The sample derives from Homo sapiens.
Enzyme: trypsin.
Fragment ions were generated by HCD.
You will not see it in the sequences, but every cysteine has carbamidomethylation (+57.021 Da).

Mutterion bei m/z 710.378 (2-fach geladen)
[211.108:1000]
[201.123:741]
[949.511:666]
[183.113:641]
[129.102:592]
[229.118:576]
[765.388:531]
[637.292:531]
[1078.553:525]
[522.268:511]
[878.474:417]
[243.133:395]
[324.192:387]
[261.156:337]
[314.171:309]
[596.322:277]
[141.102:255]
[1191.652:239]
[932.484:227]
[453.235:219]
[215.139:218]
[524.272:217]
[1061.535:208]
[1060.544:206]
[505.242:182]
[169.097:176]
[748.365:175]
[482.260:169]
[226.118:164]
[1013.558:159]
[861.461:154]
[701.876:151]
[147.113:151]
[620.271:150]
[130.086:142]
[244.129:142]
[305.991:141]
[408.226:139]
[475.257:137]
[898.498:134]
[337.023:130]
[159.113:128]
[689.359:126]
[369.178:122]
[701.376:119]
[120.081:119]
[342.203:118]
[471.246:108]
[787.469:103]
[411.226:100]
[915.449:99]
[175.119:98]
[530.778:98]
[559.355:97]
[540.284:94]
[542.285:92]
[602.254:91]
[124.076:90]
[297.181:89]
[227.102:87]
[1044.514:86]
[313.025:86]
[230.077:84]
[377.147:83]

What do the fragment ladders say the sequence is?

From precursor m/z 710.378 and charge 2+, the neutral mass comes to 1418.741 Da.

The y ladder begins at 19.018 (water plus a proton) and is read from the C-terminus:
y1 147.113: +128.095 = K
y2 261.156: +114.043 = N
y3 408.226: +147.070 = F
y4 522.268: +114.042 = N
y5 637.292: +115.024 = D
y6 765.388: +128.096 = K
y7 878.474: +113.086 = L/I
y8 949.511: +71.037 = A
y9 1078.553: +129.042 = E
The gap from the last y ion to the whole peptide (MH+) is 341.20, which corresponds to a gap, not read here

The b series goes from the N-terminus, and its starting value is a proton (1.007):
b2 229.118: +228.111 = tentatively D + L/I, or E + V, or M + P, order unknown
b3 342.203: +113.085 = L/I
b4 471.246: +129.043 = E
b5 542.285: +71.039 = A

The steps fix <228.111>LEALKDNFNK, where a mass stands for residues that they leave open. Read L as L or I.

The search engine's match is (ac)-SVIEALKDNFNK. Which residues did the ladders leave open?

228.111 = (ac)-SV (calculated 228.111)
The peptide's calculated mass is 1418.741 Da.

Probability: 99%
Ions assigned:
- 120.081: imm. F
- 129.102: y1-18
- 130.086: y1-17
- 147.113: y1
- 201.123: a2
- 211.108: b2-18
- 215.139: int IE-28
- 229.118: b2
- 230.077: int DN
- 243.133: int IE
- 244.129: y2-17
- 261.156: y2
- 314.171: int IEA
- 324.192: b3-18
- 342.203: b3
- 377.147: int DNF
- 408.226: y3
- 453.235: b4-18
- 471.246: b4
- 475.257: y8^2
- 505.242: y4-17
- 522.268: y4
- 524.272: b5-18
- 530.778: y9-18^2
- 542.285: b5
- 596.322: y10^2
- 620.271: y5-17
- 637.292: y5
- 701.376: p-18^2
- 701.876: p-18^2 M+1
- 748.365: y6-17
- 765.388: y6
- 878.474: y7
- 932.484: y8-17
- 949.511: y8
- 1060.544: y9-18
- 1061.535: y9-17
- 1078.553: y9